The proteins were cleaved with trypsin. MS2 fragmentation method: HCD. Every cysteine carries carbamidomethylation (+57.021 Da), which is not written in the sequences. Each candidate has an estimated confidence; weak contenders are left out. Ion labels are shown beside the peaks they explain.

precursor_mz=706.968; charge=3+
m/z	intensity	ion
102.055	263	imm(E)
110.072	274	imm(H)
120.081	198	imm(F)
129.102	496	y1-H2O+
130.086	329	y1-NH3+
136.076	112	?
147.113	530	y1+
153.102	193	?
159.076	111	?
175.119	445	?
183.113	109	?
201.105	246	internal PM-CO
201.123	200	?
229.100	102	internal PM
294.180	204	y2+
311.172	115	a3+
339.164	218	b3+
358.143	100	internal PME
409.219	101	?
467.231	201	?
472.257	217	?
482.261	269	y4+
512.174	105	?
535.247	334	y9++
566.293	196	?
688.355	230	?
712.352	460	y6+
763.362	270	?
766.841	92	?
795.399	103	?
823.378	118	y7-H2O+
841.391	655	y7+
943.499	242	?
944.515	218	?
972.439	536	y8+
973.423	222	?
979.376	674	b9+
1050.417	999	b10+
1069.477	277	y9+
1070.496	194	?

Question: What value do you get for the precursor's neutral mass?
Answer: 2117.882 Da, calculated as (m/z − 1.00728) × 3.

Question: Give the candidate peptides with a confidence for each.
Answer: [-17.0265]-QNLEGDHSDAPMETETSFK
Match probability: 0.99

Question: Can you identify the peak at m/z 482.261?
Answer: The signal at m/z 482.261 corresponds to y4+, namely the last 4 residues (TSFK), charge 1+.

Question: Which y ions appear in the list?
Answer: y1, y2, y4, y6, y7, y8 and y9.

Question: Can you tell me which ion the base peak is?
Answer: m/z 1050.417 is labelled b10+, which refers to the first 10 residues (QNLEGDHSDA), charge 1+.

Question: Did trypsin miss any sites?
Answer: Zero missed sites.